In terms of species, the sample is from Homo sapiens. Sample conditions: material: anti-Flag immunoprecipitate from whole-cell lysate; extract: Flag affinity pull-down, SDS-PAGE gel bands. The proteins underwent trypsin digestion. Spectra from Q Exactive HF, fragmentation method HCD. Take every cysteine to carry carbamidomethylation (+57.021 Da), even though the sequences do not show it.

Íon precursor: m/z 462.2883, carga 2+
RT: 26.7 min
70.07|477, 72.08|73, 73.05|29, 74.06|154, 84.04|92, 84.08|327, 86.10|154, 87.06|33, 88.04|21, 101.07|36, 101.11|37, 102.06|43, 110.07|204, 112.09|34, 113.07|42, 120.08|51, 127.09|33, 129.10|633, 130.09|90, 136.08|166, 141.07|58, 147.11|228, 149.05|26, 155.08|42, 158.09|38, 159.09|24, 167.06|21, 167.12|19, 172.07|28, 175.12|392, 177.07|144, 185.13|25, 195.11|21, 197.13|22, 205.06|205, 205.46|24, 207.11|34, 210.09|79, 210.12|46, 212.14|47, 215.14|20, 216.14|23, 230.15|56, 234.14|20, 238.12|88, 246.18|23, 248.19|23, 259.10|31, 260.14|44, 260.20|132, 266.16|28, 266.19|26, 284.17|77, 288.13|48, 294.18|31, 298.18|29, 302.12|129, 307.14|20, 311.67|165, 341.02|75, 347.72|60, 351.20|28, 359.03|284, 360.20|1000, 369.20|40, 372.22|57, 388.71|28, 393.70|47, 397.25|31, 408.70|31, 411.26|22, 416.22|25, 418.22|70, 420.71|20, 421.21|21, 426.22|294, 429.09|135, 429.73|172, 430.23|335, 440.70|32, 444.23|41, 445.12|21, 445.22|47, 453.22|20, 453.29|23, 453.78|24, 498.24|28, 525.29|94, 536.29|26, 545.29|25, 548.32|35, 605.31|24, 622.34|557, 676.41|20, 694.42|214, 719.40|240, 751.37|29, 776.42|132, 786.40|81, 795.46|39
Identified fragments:
ion	m/z
y1-H2O	129.10
imm(P)	70.07
imm(K-NH3)	84.08
y1	147.11
y6	694.42
imm(H)	110.07
imm(T)	74.06
imm(L/I)	86.10
y1-NH3	130.09
y2	284.17
imm(V)	72.08
y6++	347.72
b2	230.15
b2-H2O	212.14
a1	101.11
y2-H2O	266.16
p-NH3++	453.78
p-H2O++	453.29
y6-H2O	676.41
Call: KTPTVIHK - very high, 98%
Mods: none
Elemental formula: C42H74N12O11
Matched intensity: 30%
Bond coverage: 3 of 7
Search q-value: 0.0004
From protein: GTP-binding protein 4 (GTPBP4, Q9BZE4)
Residues: 29-36
Organism: Homo sapiens